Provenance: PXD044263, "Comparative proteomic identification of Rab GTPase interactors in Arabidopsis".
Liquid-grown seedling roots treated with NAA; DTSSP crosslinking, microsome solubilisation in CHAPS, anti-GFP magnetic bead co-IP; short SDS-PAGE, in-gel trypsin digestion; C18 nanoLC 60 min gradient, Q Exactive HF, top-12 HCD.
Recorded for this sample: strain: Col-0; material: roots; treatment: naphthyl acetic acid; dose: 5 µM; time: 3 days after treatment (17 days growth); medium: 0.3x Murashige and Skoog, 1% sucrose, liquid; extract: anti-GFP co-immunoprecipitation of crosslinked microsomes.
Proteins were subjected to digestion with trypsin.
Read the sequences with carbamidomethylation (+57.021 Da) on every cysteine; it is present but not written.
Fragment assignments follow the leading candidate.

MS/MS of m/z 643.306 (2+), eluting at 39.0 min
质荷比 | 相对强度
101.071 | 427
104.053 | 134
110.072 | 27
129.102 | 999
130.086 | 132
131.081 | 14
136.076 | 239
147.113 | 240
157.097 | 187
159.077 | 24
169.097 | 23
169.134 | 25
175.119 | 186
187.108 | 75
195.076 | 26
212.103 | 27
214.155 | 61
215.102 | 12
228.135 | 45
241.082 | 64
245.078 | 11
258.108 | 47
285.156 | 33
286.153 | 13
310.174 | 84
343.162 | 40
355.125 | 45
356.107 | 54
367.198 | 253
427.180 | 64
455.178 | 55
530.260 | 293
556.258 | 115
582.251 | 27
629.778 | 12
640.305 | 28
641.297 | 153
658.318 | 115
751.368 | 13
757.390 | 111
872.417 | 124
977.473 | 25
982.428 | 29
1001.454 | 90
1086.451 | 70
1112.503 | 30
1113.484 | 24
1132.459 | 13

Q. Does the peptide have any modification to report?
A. No, none.

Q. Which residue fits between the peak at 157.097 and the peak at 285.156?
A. gap=128.059; residue=glutamine (Q); residue mass=128.059

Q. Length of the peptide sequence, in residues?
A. Length: 11 residues.

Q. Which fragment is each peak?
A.
y1 147.113
y2 310.174
y3 367.198
y4 530.260
y5 658.318
y6 757.390
y7 872.417
y8 1001.454
b2 157.097
b3 285.156
y1-NH3 130.086
y5-NH3 641.297
y9-NH3 1112.503
y9-H2O^2+ 556.258
a2 129.102
internal DV-CO 187.108
internal DV 215.102
internal VQ 228.135
internal ED 245.078
internal QE 258.108
internal DVQ 343.162
immonium Q 101.071
immonium Y 136.076

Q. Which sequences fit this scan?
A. GVQEDVQYGYK (confidence 0.99)

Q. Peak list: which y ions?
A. y1, y2, y3, y4, y5, y6, y7 and y8.

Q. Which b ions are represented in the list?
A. b2 and b3.